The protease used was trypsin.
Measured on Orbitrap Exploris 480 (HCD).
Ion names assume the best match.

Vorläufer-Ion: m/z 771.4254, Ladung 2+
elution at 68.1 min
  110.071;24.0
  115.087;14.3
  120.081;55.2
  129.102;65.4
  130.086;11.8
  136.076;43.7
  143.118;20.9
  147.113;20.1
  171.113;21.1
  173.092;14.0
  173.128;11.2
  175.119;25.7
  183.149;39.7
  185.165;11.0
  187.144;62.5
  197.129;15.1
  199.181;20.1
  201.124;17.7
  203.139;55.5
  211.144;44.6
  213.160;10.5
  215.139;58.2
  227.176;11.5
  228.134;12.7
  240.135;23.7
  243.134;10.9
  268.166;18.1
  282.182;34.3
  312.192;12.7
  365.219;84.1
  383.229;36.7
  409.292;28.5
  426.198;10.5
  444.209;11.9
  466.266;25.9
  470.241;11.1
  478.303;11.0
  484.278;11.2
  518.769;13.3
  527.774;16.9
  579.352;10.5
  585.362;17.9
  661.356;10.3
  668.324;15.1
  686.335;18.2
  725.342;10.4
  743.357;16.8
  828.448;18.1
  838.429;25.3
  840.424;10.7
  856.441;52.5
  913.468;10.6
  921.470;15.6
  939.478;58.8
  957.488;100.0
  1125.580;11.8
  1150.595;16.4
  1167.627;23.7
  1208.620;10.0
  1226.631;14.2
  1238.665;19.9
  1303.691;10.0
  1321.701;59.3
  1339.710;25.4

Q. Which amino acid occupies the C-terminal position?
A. A, alanine.

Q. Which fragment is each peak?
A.
y2 203.139
b2-H2O 240.135
int(PLA) 282.182
int(ITP) 312.192
int(TPLA) 383.229
b4-H2O 426.198
b4 444.209
b9-H2O^2+ 470.241
b10-H2O^2+ 518.769
b10^2+ 527.774
y6 585.362
b13-H2O^2+ 661.356
b6-H2O 668.324
b6 686.335
b7-H2O 725.342
b7 743.357
a8 828.448
b8-H2O 838.429
b8 856.441
b9-H2O 939.478
b9 957.488
b11-NH3 1150.595
b11 1167.627
b12 1238.665
b13-H2O 1321.701
b13 1339.710

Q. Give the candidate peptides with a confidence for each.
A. EKADELGITPLATIA (99%)